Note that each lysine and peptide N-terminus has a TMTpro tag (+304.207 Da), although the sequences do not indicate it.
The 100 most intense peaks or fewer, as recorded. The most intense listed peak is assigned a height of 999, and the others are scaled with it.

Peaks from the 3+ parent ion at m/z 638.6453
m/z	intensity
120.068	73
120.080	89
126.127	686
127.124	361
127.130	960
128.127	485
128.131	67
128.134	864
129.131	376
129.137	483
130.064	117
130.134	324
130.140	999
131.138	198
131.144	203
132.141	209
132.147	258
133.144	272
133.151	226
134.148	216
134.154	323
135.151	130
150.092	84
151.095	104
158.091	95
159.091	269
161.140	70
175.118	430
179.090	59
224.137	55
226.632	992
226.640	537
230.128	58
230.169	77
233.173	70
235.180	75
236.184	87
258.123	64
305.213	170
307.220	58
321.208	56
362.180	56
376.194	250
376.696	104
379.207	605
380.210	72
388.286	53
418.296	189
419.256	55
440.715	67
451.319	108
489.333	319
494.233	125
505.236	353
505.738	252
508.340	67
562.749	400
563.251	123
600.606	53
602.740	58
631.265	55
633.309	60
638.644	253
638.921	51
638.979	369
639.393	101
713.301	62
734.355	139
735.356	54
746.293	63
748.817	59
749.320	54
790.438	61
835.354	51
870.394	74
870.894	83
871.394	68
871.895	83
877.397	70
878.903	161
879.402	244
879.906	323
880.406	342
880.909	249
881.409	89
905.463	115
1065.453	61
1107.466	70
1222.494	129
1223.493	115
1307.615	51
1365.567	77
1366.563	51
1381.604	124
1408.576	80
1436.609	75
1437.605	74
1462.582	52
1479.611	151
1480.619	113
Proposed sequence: IAWDDEETRDGFR
ID confidence: 99%
Mods: only the fixed ones
Chemical formula: C77[13C]7H125N21[15N]2O28
Explained intensity: 71%
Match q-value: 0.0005
From protein: Propionyl-CoA carboxylase alpha chain, mitochondrial (Pcca, Q91ZA3)
Residues whose order the peaks leave open: W3-D4, T8-R9, G11-F12
Matched peaks: 175.12 y1; 379.21 y3; 494.23 y4; 376.19 y6^2; 440.72 y7^2; 505.24 y8^2; 562.75 y9^2; 713.30 y11^2; 748.82 y12^2; 418.30 b1; 489.33 b2; 790.44 b4; 905.46 b5; 158.09 y1-NH3; 362.18 y3-NH3; 633.31 y5-NH3; 734.36 y6-NH3; 1107.47 y9-NH3; 1222.49 y10-NH3; 1408.58 y11-NH3; 1479.61 y12-NH3; 638.64 precursor^3; 230.13 internal AW-CO; 258.12 internal AW; 120.08 immonium F; 159.09 immonium W; 305.21 intact tag; 126.13 reporter; 127.12 reporter; 127.13 reporter; 128.13 reporter; 128.13 reporter; 128.13 reporter; 129.13 reporter; 129.14 reporter; 130.13 reporter; 130.14 reporter; 131.14 reporter; 131.14 reporter; 132.14 reporter; 132.15 reporter; 133.14 reporter; 133.15 reporter; 134.15 reporter; 134.15 reporter; 135.15 reporter; 376.70 y6^2 13C; 380.21 y3 13C; 505.74 y8^2 13C; 563.25 y9^2 13C; 638.98 precursor^3 13C; 735.36 y6-NH3 13C; 749.32 y12^2 13C; 1223.49 y10-NH3 13C; 1480.62 y12-NH3 13C

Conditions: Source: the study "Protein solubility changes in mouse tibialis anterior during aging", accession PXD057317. The specimen is from Mus musculus. The sample: material: tibialis anterior muscle; fraction: 54. For digestion, trypsin was used. Instrument: Orbitrap Exploris 480; fragmentation: HCD.